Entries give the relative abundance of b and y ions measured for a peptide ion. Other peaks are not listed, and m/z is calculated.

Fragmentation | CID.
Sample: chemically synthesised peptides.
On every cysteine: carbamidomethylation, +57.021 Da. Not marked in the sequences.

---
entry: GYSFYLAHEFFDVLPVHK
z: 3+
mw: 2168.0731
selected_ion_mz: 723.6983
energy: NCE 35
MZ: [221.092,284.172,308.124,346.726,383.240,404.240,455.193,477.774,480.293,551.308,593.377,608.277,615.830,618.256,681.811,684.359,692.445,731.340,739.325,776.420,788.859,802.377,807.472,845.401,857.951,931.485,939.436,954.541,975.001,1011.991,1068.479,1101.609,1215.547,1230.652,1362.615,1477.642,1576.711]
intensity: [30,40,40,30,10,50,10,100,460,40,290,40,10,30,80,150,180,20,220,250,280,30,300,90,430,460,20,160,1000,250,50,30,90,10,20,40,10]
ann: ["b2","y2","b3","y6(2+)","y3","y7(2+)","b4","y8(2+)","y4","y9(2+)","y5","b10(2+)","y10(2+)","b5","b11(2+)","y11(2+)","y6","b6","b12(2+)","y13(2+)","b13(2+)","b7","y7","b14(2+)","y14(2+)","y15(2+)","b8","y8","y16(2+)","b17(2+)","b9","y9","b10","y10","b11","b12","b13"]

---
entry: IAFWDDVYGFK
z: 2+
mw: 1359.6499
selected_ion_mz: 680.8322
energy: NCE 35
MZ: [332.197,351.203,514.266,515.237,518.276,588.772,613.334,624.290,633.303,728.361,748.330,843.388,847.398,1010.462,1029.468,1176.536,1214.552,1247.573]
intensity: [70,50,80,30,70,1000,20,30,60,120,10,350,30,40,370,390,30,60]
ann: ["b3","y3","y4","y8(2+)","b4","y9(2+)","y5","y10(2+)","b5","y6","b6","y7","b7","b8","y8","y9","b10","y10"]

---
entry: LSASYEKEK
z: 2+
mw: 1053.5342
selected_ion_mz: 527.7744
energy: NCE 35
MZ: [201.123,272.160,276.155,348.682,359.193,392.198,404.250,427.716,454.722,471.232,522.256,533.293,651.298,696.356,779.393,783.388,854.425,908.436,941.457]
intensity: [150,20,50,30,30,40,190,860,40,1000,20,50,60,260,30,500,700,200,210]
ann: ["b2","b3","y2","y5(2+)","b4","y6(2+)","y3","y7(2+)","b8(2+)","y8(2+)","b5","y4","b6","y5","b7","y6","y7","b8","y8"]

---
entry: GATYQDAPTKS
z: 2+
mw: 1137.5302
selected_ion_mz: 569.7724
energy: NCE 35
MZ: [230.114,234.145,309.658,335.193,393.177,432.245,455.219,503.282,505.743,517.251,521.235,541.262,618.309,636.262,707.299,746.368,804.352,905.400,909.431,1010.479,1033.495]
intensity: [40,30,20,10,40,430,40,390,200,1000,100,30,140,80,380,120,20,120,80,30,30]
ann: ["b3","y2","y6(2+)","y3","b4","y4","y8(2+)","y5","y9(2+)","b10(2+)","b5","y10(2+)","y6","b6","b7","y7","b8","b9","y8","y9","b10"]

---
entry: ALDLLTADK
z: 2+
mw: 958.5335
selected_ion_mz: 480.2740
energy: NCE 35
MZ: [185.128,262.140,300.155,333.177,388.213,413.239,434.225,444.755,526.324,547.309,627.371,660.393,698.408,775.420,813.435]
intensity: [200,40,130,60,10,140,280,10,180,240,50,150,20,1000,30]
ann: ["b2","y2","b3","y3","y7(2+)","b4","y4","y8(2+)","b5","y5","b6","y6","b7","y7","b8"]

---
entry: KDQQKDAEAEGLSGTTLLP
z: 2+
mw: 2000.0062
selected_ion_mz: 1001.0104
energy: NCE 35
MZ: [628.341,743.368,814.405,815.420,830.395,858.493,879.449,886.937,936.963,943.448,1014.485,1143.528,1200.549,1313.633,1400.665]
intensity: [20,30,20,10,30,10,30,170,20,1000,30,60,20,50,20]
ann: ["b5","b6","b7","y16(2+)","b16(2+)","y9","y17(2+)","b17(2+)","y18(2+)","b8","b9","b10","b11","b12","b13"]

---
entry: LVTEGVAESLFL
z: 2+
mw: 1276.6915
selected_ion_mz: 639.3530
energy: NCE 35
MZ: [279.170,392.254,443.250,479.286,500.271,599.340,608.329,670.377,679.366,799.420,835.456,886.452,964.499,999.536,1065.546,1146.604]
intensity: [160,10,20,150,70,1000,140,80,960,270,30,40,60,230,20,150]
ann: ["y2","y3","b4","y4","b5","b6","y5","b7","y6","b8","y8","b9","y9","b10","y10","b11"]

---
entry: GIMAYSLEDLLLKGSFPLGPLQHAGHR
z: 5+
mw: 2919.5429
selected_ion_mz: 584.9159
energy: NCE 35
MZ: [302.153,305.835,324.842,373.190,394.888,443.911,458.249,486.760,534.627,536.254,543.302,572.322,577.295,591.828,610.016,647.711,665.362,686.053,729.067,736.370,737.389,752.908,766.762,796.424,850.127,851.458,869.958,873.806,918.484,980.439]
intensity: [68,68,68,91,1000,45,341,909,68,114,205,273,45,295,341,91,45,114,205,23,68,45,114,341,182,114,114,45,45,23]
ann: ["b3","y8(3+)","y9(3+)","b4","y11(3+)","y12(3+)","y8(2+)","y9(2+)","y15(3+)","b5","y10(2+)","y16(3+)","y5","y11(2+)","y17(3+)","y18(3+)","y12(2+)","y19(3+)","y20(3+)","b7","y14(2+)","b14(2+)","y21(3+)","b15(2+)","y23(3+)","b24(3+)","b16(2+)","y24(3+)","b17(2+)","b9"]

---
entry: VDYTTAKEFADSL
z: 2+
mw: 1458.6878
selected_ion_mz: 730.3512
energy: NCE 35
MZ: [215.103,219.134,334.161,378.166,390.200,405.198,454.722,479.214,528.256,552.266,563.774,580.261,621.288,623.304,651.298,664.804,680.817,681.309,779.393,809.404,880.441,908.436,981.489,1055.504,1082.536,1126.542,1241.568,1245.600,1328.600]
intensity: [20,50,70,30,20,50,30,70,20,110,50,60,250,170,270,1000,50,90,50,230,250,150,230,330,140,270,280,60,30]
ann: ["b2","y2","y3","b3","b7(2+)","y4","b8(2+)","b4","b9(2+)","y5","b10(2+)","b5","b11(2+)","y11(2+)","b6","b12(2+)","y12(2+)","y6","b7","y7","y8","b8","y9","b9","y10","b10","b11","y11","b12"]

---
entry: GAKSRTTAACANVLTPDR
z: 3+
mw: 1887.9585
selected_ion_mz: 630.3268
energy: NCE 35
MZ: [244.627,351.698,387.199,407.725,422.735,488.246,500.294,502.751,523.258,538.269,558.777,594.296,595.291,601.330,644.825,695.343,700.399,701.367,702.389,751.891,773.426,814.442,816.910,844.464,857.931,885.479,1004.494,1045.510,1075.531,1116.547]
intensity: [20,10,190,10,40,430,30,100,40,140,40,80,250,1000,540,40,170,360,100,220,80,210,80,110,100,120,20,30,40,20]
ann: ["y4(2+)","b7(2+)","y3","y7(2+)","b9(2+)","y4","b5","b10(2+)","y9(2+)","b11(2+)","y10(2+)","y11(2+)","b12(2+)","y5","b13(2+)","y13(2+)","y6","b14(2+)","b7","b15(2+)","b8","y7","y15(2+)","b9","b17(2+)","y8","b10","y9","b11","y10"]

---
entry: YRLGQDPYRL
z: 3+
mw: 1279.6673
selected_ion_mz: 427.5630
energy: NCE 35
MZ: [274.663,288.203,309.672,320.172,332.177,367.185,396.206,415.711,433.256,451.266,481.259,490.277,548.319,559.309,575.294,618.336,663.346,733.363]
intensity: [580,20,170,90,160,1000,20,40,20,100,60,30,750,10,40,90,150,190]
ann: ["y4(2+)","y2","b5(2+)","b2","y5(2+)","b6(2+)","y6(2+)","b7(2+)","b3","y3","y8(2+)","b4","y4","y9(2+)","b9(2+)","b5","y5","b6"]

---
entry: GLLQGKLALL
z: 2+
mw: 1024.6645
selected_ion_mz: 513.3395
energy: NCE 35
MZ: [171.113,245.186,284.197,299.190,316.223,355.732,371.745,391.250,412.255,428.287,429.307,447.792,469.277,484.829,557.402,597.372,614.424,710.456,742.482,781.493,855.566,894.577]
intensity: [30,230,170,10,20,10,60,90,180,520,190,1000,60,40,30,80,390,130,280,490,50,570]
ann: ["b2","y2","b3","b6(2+)","y3","b7(2+)","y7(2+)","b8(2+)","b4","y8(2+)","y4","b9(2+)","b5","y9(2+)","y5","b6","y6","b7","y7","b8","y8","b9"]

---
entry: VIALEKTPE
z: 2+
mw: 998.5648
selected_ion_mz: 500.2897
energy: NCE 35
MZ: [213.160,245.113,284.197,346.161,394.213,397.281,426.763,450.755,474.256,526.324,603.298,654.419,716.383,755.466,787.420]
intensity: [270,290,160,20,60,100,20,40,100,60,310,40,200,370,1000]
ann: ["b2","y2","b3","y3","y7(2+)","b4","b8(2+)","y8(2+)","y4","b5","y5","b6","y6","b7","y7"]

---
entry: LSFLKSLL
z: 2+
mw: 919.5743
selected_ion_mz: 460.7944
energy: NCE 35
MZ: [201.123,332.218,338.705,348.192,360.736,395.247,404.252,573.397,589.371,720.465,789.487,807.497]
intensity: [370,30,20,120,240,40,90,270,40,1000,30,150]
ann: ["b2","y3","b6(2+)","b3","y6(2+)","b7(2+)","y7(2+)","y5","b5","y6","b7","y7"]